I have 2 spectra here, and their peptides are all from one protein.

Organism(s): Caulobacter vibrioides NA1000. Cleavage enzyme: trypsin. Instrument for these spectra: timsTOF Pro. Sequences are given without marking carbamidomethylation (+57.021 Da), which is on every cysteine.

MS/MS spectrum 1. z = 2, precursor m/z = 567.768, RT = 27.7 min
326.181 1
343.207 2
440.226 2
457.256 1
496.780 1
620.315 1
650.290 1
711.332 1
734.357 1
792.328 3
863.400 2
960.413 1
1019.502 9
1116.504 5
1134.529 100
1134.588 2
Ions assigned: 1134.529 = p, 1019.502 = y8, 792.328 = b6, 440.226 = y4-NH3, 343.207 = y3, 863.400 = y7, 620.315 = y5, 326.181 = y3-NH3, 960.413 = b8, 734.357 = y6, 457.256 = y4
Hits:
1. DRENYNPAR, very strong, 99%

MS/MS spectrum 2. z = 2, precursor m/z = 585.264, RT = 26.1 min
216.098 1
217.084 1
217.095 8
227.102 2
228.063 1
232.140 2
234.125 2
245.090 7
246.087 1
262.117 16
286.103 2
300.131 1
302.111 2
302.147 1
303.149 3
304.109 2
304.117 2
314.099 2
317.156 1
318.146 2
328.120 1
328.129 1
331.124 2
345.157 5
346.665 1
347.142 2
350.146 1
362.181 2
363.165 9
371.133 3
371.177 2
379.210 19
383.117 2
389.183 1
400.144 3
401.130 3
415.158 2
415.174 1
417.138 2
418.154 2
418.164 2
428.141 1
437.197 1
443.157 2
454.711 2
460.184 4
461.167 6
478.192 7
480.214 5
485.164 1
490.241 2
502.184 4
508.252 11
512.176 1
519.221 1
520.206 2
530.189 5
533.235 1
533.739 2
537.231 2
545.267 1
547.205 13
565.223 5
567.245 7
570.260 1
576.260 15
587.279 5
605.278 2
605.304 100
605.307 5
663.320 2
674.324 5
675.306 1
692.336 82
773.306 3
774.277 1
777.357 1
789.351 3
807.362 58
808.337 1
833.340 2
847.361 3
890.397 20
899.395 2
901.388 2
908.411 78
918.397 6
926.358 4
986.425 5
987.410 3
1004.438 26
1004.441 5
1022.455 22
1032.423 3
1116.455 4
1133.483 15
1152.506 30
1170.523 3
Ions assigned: 605.304 = y5, 692.336 = y6, 908.411 = y8, 807.362 = y7, 1022.455 = y9, 890.397 = y8-H2O, 379.210 = y3, 262.117 = b2, 576.260 = p-H2O²⁺, 508.252 = y4, 363.165 = b3, 245.090 = b2-NH3, 478.192 = b4, 461.167 = b4-NH3, 674.324 = y6-H2O, 1004.441 = y9-H2O, 345.157 = b3-H2O, 565.223 = b5, 460.184 = b4-H2O, 789.351 = y7-H2O, 773.306 = b7-H2O, 537.231 = a5, 232.140 = y2, 362.181 = y3-NH3, 227.102 = PE internal, 490.241 = y4-H2O, 418.154 = NTDS internal, 454.711 = y8²⁺, 234.125 = a2, 331.124 = NTD internal, 675.306 = y6-NH3, 216.098 = NT internal, 217.084 = TD internal
Hits:
1. FNTDSPEFGR, very strong, 99%

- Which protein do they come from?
  Vitamin B12 receptor (CCNA_01826, A0A0H3C7I0).

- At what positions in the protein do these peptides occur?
  FNTDSPEFGR (263-272), DRENYNPAR (303-311).

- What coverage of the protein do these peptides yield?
  Together they cover 19 out of 650 residues (3%).